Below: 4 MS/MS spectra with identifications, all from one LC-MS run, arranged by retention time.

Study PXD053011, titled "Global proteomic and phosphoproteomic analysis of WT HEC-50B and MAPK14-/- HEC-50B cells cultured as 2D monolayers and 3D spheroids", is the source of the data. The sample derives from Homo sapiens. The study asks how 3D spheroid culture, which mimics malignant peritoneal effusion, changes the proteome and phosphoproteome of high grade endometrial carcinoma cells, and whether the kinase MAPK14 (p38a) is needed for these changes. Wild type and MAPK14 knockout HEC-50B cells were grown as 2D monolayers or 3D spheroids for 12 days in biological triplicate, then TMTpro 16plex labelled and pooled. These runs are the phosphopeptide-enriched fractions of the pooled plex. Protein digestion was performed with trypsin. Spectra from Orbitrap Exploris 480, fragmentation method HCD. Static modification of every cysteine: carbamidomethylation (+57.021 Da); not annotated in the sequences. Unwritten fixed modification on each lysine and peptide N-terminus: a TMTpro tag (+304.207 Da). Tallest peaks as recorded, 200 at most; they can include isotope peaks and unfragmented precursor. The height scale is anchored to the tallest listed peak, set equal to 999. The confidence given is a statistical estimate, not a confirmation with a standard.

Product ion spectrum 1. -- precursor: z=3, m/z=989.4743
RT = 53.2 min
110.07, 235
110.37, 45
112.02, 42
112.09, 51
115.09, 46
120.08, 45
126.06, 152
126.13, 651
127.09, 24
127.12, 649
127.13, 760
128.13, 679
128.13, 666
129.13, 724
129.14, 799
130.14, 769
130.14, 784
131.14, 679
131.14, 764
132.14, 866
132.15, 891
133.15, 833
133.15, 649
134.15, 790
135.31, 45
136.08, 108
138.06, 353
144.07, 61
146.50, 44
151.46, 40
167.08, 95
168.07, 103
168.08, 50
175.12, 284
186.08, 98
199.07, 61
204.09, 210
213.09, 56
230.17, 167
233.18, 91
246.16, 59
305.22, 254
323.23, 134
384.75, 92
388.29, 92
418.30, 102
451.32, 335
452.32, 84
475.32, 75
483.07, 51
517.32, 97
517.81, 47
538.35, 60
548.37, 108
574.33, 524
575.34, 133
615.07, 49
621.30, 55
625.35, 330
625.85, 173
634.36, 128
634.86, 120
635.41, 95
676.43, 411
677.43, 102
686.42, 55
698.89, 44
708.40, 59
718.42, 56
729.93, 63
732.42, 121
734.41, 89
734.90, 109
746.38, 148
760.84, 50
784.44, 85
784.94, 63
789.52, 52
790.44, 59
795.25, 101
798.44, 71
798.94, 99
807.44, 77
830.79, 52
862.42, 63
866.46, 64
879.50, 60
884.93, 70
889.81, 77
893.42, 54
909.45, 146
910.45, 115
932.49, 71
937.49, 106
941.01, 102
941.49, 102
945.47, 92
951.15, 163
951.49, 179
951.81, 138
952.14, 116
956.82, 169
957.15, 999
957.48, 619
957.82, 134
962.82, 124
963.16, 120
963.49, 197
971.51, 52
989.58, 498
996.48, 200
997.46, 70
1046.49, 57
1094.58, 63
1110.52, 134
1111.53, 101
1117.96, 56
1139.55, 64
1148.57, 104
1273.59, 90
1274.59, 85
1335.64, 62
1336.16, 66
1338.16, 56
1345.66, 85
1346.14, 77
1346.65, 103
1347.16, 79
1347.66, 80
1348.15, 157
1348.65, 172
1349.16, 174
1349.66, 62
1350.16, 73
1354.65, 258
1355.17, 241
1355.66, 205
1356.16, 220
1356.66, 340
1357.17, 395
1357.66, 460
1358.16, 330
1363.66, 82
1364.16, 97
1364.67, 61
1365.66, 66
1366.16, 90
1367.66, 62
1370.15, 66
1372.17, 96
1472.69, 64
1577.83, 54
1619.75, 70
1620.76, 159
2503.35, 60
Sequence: GLHRPVS[Phospho]TDFAQYNSYGDVSGGVR
Reliability: 0.95
Precursor error: -1.1 ppm
Explained peaks:
ion	m/z
y1	175.12
y6	574.33
y8	746.38
y9	909.45
y10	996.48
y11	1110.52
y12	1273.59
y14	1472.69
y15	1619.75
b2	475.32
b4++	384.75
b17++	1139.55
b7-H3PO4++	517.32
b9-H3PO4++	625.35
b10-H3PO4++	698.89
b11-H3PO4++	734.41
b12-H3PO4++	798.44
parent-H3PO4+++	956.82
imm(H)	110.07
imm(R-NH3)	112.09
imm(F)	120.08
imm(Y)	136.08
intact tag	305.22
reporter ion	126.13
reporter ion	127.12
reporter ion	127.13
reporter ion	128.13
reporter ion	128.13
reporter ion	129.13
reporter ion	129.14
reporter ion	130.14
reporter ion	130.14
reporter ion	131.14
reporter ion	131.14
reporter ion	132.14
reporter ion	132.15
reporter ion	133.15
reporter ion	133.15
reporter ion	134.15
y6 M+1	575.34
b9-H3PO4++ M+1	625.85
b11-H3PO4++ M+1	734.90
b12-H3PO4++ M+1	798.94
y9 M+1	910.45
y11 M+1	1111.53
y12 M+1	1274.59

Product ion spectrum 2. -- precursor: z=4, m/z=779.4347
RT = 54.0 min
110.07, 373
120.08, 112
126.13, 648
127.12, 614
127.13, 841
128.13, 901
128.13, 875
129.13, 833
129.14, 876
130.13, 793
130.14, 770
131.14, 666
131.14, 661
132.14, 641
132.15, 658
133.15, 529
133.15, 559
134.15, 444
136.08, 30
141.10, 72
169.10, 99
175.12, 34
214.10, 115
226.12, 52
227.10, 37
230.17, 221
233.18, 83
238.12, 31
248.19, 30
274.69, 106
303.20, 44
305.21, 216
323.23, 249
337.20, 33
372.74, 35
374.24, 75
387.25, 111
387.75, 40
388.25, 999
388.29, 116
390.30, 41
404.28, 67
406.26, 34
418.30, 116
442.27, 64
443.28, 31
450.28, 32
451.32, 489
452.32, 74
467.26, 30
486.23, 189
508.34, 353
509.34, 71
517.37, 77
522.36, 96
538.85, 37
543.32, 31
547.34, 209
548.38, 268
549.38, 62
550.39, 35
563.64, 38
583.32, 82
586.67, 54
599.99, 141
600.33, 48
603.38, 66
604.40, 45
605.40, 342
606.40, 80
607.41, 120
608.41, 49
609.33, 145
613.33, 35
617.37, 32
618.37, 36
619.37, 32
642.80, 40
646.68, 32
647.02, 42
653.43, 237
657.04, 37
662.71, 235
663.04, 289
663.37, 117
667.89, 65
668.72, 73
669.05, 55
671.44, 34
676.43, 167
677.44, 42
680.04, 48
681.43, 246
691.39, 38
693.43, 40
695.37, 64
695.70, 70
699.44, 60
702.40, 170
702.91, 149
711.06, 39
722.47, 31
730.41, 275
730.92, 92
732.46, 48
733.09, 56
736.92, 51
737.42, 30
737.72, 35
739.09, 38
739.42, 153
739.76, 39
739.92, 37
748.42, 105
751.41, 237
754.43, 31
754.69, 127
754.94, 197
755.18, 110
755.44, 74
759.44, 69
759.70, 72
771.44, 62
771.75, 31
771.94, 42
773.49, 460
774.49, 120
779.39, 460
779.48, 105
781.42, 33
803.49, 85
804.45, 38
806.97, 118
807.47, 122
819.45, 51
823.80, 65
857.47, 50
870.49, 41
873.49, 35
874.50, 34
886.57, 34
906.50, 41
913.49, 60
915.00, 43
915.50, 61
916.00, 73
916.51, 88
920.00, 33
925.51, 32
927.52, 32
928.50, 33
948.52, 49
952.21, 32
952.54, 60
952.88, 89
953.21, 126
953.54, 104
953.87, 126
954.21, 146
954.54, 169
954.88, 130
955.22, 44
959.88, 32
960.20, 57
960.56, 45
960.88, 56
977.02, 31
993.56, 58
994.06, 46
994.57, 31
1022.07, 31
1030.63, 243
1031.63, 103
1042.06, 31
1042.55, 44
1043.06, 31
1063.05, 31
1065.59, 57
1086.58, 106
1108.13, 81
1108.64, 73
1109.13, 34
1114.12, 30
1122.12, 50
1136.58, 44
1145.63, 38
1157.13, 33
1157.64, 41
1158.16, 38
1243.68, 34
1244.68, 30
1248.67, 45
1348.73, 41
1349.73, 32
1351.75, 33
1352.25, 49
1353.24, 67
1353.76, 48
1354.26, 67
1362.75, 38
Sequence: LEPKEESPT[Phospho]RIN[Deamidated]GSIPAGPK at M+1
Reliability: 0.85
Explained peaks:
ion	m/z
y1	451.32
y2	548.38
y2++	274.69
y3	605.40
y3++	303.20
y4	676.43
y5	773.49
y5++	387.25
y6	886.57
y8	1030.63
y19++	1348.73
b1	418.30
b2	547.34
b4++	538.85
b5++	603.38
b6++	667.89
b10++	928.50
b11+++	657.04
b12++	1042.55
b12+++	695.37
b7-H2O++	702.40
b12-H3PO4++	993.56
b13-H3PO4++	1022.07
b14-H3PO4++	1065.59
b15-H3PO4++	1122.12
a1	390.30
parent-H3PO4++++	754.69
internal PAG	226.12
intact tag	305.21
reporter ion	126.13
reporter ion	127.12
reporter ion	127.13
reporter ion	128.13
reporter ion	128.13
reporter ion	129.13
reporter ion	129.14
reporter ion	130.13
reporter ion	130.14
reporter ion	131.14
reporter ion	131.14
reporter ion	132.14
reporter ion	132.15
reporter ion	133.15
reporter ion	133.15
reporter ion	134.15
y5++ M+1	387.75
y1 M+1	452.32
y2 M+1	549.38
y2 M+2	550.39
y3 M+1	606.40
y4 M+1	677.44
b12+++ M+1	695.70
b7-H2O++ M+1	702.91
parent-H3PO4++++ M+1	754.94
parent-H3PO4++++ M+2	755.18
parent-H3PO4++++ M+3	755.44
y5 M+1	774.49
b12-H3PO4++ M+1	994.06
b12-H3PO4++ M+2	994.57
y8 M+1	1031.63

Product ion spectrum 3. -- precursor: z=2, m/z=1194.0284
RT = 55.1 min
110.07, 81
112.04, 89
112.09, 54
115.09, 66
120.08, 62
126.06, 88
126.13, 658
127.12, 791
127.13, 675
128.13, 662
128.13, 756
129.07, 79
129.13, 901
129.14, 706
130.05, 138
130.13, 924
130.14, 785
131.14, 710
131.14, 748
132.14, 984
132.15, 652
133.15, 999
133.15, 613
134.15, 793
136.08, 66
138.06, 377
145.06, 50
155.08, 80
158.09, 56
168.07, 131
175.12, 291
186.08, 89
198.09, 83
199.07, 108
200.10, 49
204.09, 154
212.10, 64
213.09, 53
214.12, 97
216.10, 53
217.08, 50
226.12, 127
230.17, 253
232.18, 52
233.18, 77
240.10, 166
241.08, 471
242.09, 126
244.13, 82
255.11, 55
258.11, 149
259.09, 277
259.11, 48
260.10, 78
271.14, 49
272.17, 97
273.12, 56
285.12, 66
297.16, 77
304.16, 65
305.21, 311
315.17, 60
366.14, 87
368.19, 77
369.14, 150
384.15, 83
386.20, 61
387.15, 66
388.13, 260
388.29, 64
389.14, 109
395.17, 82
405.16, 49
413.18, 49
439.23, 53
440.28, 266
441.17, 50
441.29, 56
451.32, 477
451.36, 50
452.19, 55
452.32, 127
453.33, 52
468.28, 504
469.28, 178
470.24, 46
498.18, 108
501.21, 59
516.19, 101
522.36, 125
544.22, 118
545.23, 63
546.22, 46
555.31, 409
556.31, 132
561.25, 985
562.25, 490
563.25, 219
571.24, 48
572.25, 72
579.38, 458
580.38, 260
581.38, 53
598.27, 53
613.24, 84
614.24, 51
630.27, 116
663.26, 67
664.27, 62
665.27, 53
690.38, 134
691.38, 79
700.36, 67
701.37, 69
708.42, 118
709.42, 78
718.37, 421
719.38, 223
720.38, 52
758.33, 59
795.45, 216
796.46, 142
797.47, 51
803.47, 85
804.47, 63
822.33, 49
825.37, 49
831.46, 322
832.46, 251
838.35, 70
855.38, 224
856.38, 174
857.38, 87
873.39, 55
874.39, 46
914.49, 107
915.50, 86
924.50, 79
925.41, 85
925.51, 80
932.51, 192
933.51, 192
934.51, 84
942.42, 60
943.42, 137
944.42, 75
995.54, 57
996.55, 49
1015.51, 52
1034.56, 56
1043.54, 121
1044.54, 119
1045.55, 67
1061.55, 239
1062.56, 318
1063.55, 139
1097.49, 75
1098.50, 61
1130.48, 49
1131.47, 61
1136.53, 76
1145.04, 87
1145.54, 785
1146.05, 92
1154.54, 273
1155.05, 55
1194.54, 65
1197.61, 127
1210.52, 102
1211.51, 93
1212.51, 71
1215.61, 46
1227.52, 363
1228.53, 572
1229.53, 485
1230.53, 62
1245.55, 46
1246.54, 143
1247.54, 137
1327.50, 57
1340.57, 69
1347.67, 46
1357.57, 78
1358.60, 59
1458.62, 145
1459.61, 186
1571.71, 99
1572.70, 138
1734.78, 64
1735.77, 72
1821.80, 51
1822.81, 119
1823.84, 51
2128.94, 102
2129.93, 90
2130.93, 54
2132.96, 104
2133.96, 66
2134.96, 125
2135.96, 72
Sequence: YSYLTEPGMSPQS[Phospho]PCER at M+1
Reliability: 0.98
Explained peaks:
ion	m/z
y1	175.12
y2	304.16
y4	561.25
y11++	663.26
b1	468.28
b2	555.31
b3	718.37
b4	831.46
b5	932.51
b6	1061.55
y1-NH3	158.09
y4-NH3	544.22
y5-H3PO4	630.27
y6-H3PO4	758.33
y7-H3PO4	855.38
y8-H3PO4	942.42
y10-H3PO4	1130.48
y11-H3PO4	1227.52
b3-H2O	700.36
b5-H2O	914.49
b6-H2O	1043.54
b8-H2O	1197.61
a1	440.28
a3	690.38
a4	803.47
internal PGMSPQ	598.27
imm(R-NH3)	112.09
imm(Y)	136.08
intact tag	305.21
reporter ion	126.13
reporter ion	127.12
reporter ion	127.13
reporter ion	128.13
reporter ion	128.13
reporter ion	129.13
reporter ion	129.14
reporter ion	130.13
reporter ion	130.14
reporter ion	131.14
reporter ion	131.14
reporter ion	132.14
reporter ion	132.15
reporter ion	133.15
reporter ion	133.15
reporter ion	134.15
a1 M+1	441.29
b1 M+1	469.28
y4-NH3 M+1	545.23
b2 M+1	556.31
y4 M+1	562.25
a3 M+1	691.38
b3-H2O M+1	701.37
b3 M+1	719.38
b3 M+2	720.38
a4 M+1	804.47
b4 M+1	832.46
y7-H3PO4 M+1	856.38
y7-H3PO4 M+2	857.38
b5-H2O M+1	915.50
b5 M+1	933.51
b5 M+2	934.51
y8-H3PO4 M+1	943.42
y8-H3PO4 M+2	944.42
b6-H2O M+1	1044.54
b6-H2O M+2	1045.55
b6 M+1	1062.56
b6 M+2	1063.55
y10-H3PO4 M+1	1131.47
y11-H3PO4 M+1	1228.53
y11-H3PO4 M+2	1229.53
y11-H3PO4 M+3	1230.53

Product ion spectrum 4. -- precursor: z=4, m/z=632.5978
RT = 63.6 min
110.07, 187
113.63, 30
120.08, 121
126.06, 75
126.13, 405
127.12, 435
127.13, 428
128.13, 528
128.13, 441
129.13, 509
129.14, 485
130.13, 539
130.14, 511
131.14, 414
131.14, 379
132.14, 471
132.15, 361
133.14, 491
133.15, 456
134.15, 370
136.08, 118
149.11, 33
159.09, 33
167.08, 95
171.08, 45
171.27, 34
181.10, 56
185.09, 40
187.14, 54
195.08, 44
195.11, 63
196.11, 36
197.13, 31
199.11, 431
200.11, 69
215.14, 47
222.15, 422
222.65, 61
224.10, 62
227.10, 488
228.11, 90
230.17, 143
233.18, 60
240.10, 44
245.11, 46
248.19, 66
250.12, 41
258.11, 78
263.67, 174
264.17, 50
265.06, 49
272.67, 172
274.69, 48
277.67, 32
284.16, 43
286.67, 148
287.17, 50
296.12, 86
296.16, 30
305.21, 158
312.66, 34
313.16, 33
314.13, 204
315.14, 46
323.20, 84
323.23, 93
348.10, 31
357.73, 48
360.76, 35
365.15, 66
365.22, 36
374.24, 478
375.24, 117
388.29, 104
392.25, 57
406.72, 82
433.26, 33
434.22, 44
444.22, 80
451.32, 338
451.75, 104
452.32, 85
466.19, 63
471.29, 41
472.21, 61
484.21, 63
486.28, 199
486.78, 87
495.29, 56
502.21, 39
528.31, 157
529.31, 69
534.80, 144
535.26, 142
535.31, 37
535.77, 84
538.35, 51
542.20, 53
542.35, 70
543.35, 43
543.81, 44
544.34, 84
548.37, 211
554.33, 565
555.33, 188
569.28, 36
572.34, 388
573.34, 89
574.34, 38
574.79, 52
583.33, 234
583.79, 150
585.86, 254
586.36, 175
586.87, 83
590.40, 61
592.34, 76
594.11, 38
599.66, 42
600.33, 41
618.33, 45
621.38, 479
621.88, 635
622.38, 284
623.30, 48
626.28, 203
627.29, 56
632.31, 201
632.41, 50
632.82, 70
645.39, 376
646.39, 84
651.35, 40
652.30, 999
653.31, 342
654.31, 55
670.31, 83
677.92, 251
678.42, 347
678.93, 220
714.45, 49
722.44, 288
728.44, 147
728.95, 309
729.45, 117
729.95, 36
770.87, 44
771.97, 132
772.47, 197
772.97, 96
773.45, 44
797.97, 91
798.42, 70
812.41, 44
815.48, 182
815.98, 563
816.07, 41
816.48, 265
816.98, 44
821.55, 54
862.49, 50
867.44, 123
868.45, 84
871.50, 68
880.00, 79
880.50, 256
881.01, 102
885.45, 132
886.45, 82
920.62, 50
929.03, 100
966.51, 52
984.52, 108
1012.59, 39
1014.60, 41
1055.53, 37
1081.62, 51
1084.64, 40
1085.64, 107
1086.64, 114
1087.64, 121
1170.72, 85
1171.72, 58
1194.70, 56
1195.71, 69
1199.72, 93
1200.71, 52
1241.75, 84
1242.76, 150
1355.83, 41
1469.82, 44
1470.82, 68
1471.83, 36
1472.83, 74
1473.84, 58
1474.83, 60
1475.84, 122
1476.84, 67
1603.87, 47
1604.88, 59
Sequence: S[Phospho]PTPESSTIASYVTLRK at M+2
Reliability: 0.98
Explained peaks:
ion	m/z
y1	451.32
y3++	360.76
y4	821.55
y5	920.62
y6++	542.35
y7	1170.72
y7++	585.86
y8	1241.75
y8++	621.38
y9++	677.92
y10++	728.44
y11++	771.97
y12++	815.48
y13++	880.00
b1	472.21
b3	670.31
y2-NH3	590.40
b2-H3PO4	471.29
b3-H3PO4	572.34
b3-H2O	652.30
b5-H3PO4	798.42
internal PES-H2O	296.12
internal PTP	296.16
internal PES	314.13
internal PESST	502.21
imm(Y)	136.08
intact tag	305.21
reporter ion	126.13
reporter ion	127.12
reporter ion	127.13
reporter ion	128.13
reporter ion	128.13
reporter ion	129.13
reporter ion	129.14
reporter ion	130.13
reporter ion	130.14
reporter ion	131.14
reporter ion	131.14
reporter ion	132.14
reporter ion	132.15
reporter ion	133.14
reporter ion	133.15
reporter ion	134.15
internal PES M+1	315.14
y1 M+1	452.32
b3-H3PO4 M+1	573.34
b3-H3PO4 M+2	574.34
y7++ M+1	586.36
y7++ M+2	586.87
y8++ M+1	621.88
y8++ M+2	622.38
b3-H2O M+1	653.31
b3-H2O M+2	654.31
y9++ M+1	678.42
y9++ M+2	678.93
y10++ M+1	728.95
y10++ M+2	729.45
y10++ M+3	729.95
y11++ M+1	772.47
y11++ M+2	772.97
y12++ M+1	815.98
y12++ M+2	816.48
y13++ M+1	880.50
y13++ M+2	881.01
y7 M+1	1171.72
y8 M+1	1242.76